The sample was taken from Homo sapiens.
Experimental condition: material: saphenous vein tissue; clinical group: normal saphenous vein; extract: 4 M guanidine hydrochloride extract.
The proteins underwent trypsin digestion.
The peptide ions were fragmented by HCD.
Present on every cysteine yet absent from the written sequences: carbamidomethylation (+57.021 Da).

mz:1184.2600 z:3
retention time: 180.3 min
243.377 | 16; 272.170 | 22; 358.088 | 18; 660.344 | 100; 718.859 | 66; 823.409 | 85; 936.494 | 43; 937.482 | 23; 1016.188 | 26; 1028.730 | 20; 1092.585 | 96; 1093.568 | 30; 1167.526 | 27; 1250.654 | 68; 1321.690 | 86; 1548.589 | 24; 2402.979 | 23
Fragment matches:
y2	272.170
y5	660.344
y6	823.409
y7	936.494
y9	1092.585
y11	1250.654
y12	1321.690
Rank 1: TYDQGFVYYRPAGGGVGAGAAAVASAGVIYPYQPR picked at isotope +1 (0.60)
Precursor neutral mass: 3549.758 Da (M+1 peak)